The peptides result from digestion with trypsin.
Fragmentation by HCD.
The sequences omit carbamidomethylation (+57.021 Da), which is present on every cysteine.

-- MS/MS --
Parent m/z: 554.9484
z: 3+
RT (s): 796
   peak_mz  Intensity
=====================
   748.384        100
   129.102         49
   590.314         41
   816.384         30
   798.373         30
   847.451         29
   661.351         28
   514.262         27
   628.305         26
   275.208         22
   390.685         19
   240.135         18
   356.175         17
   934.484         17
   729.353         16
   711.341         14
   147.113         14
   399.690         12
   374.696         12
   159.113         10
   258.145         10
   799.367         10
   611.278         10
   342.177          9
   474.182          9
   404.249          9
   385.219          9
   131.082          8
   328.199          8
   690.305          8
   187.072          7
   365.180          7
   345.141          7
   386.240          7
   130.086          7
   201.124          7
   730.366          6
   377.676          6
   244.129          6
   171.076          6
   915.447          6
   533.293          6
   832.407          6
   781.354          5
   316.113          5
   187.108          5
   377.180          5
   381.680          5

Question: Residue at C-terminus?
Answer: K, lysine.

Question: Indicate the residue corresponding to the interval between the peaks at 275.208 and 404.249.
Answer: The interval measures 129.041 and matches glutamate (E), residue mass 129.043.

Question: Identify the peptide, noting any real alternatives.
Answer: KGAAGENTSVSAGEEKK
Estimated confidence: 0.99
Not ruled out: none

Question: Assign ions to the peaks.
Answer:
y1-H2O: 129.102
y1-NH3: 130.086
y1: 147.113
int(SV-CO): 159.113
int(GE): 187.072
int(SV): 187.108
b3-NH3: 240.135
y4-H2O++: 258.145
y2: 275.208
int(GEE): 316.113
b4: 328.199
int(ENT): 345.141
b8-H2O++: 356.175
b8++: 365.180
y7++: 374.696
b5: 385.219
y3-H2O: 386.240
b9-H2O++: 399.690
y3: 404.249
b6: 514.262
y4: 533.293
y5: 590.314
b7-NH3: 611.278
b7: 628.305
y6: 661.351
b8-H2O: 711.341
b8: 729.353
y7-H2O: 730.366
y7: 748.384
b9-H2O: 798.373
b9: 816.384
y8: 847.451
b10: 915.447
y9: 934.484

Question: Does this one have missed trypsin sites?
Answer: 2: after K1 and K16.

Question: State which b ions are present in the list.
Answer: b4, b5, b6, b7, b8, b9 and b10.

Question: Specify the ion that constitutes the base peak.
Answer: Peak at m/z 748.384, assigned y7: the last 7 residues (SAGEEKK), charge 1+.